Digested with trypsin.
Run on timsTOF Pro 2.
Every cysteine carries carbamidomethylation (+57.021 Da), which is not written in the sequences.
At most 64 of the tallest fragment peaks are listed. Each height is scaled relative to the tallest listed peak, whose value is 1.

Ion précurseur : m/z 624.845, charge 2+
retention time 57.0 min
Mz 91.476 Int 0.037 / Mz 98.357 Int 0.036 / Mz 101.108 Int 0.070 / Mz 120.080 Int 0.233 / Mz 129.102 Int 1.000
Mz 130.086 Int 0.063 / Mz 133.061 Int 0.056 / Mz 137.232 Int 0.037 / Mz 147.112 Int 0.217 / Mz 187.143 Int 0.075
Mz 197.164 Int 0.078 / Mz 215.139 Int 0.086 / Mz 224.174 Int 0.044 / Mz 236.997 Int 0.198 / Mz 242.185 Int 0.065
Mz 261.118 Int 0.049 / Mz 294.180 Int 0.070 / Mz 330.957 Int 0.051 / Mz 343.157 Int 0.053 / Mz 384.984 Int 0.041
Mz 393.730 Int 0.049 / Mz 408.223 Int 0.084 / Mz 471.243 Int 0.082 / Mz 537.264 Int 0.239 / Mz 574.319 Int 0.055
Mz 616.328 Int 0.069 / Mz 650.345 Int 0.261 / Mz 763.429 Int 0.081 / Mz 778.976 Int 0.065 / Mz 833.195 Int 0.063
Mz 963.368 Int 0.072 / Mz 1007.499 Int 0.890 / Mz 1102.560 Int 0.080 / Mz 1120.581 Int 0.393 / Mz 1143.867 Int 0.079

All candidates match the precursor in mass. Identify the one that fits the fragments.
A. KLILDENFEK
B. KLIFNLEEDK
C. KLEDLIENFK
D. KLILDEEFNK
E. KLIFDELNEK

C
Ion matches (b and y): 6 for A, 5 for B, 9 for C, 7 for D and 5 for E.

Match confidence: 99%
Fragment matches: 129.102 y1-18, 1007.499 y8, 1120.581 y9, 650.345 y5, 537.264 y4, 120.080 immonium F, 147.112 y1, 408.223 y3, 471.243 int(LEDL), 763.429 y6, 294.180 y2, 101.108 a1, 616.328 p-17^2, 242.185 b2, 130.086 y1-17, 224.174 b2-18